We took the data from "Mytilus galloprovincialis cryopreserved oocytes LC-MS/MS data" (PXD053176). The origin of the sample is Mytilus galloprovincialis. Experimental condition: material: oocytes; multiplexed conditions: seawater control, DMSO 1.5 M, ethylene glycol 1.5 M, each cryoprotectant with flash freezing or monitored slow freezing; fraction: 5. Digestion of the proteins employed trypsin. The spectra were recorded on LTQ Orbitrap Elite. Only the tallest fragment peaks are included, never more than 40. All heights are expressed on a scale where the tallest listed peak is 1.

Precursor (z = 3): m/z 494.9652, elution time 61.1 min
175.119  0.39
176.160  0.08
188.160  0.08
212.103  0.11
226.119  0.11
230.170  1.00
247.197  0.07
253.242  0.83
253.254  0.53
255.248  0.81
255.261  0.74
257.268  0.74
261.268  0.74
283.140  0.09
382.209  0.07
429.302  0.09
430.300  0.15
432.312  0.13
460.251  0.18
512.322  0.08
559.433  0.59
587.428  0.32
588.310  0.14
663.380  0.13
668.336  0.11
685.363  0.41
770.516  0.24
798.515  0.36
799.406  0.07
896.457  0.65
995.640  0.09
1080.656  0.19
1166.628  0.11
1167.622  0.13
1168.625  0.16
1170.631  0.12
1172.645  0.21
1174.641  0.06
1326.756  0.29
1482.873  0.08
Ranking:
* [TMT6plex]-K[TMT6plex]PNPQGVER (high)
Modifications: a TMT 6/10/11-plex tag on the N-terminus and a TMT 6/10/11-plex tag on K1; Formula: C59[13C]8H113N17[15N]2O18; Mass error: +1.2 ppm; Share of listed intensity explained: 38%; Backbone bonds with an ion: 7 of 8; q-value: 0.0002; Precursor neutral mass: 1481.874 Da
What each peak is: y1 (175.119); whole tag (230.170); internal PQG (283.140); internal PQGV (382.209); y4 (460.251); b5++ (512.322); a1 (559.433); b1 (587.428); y5 (588.310); y6-NH3 (668.336); y6 (685.363); y7 (799.406); y8 (896.457); b6 (1080.656); prec (1482.873)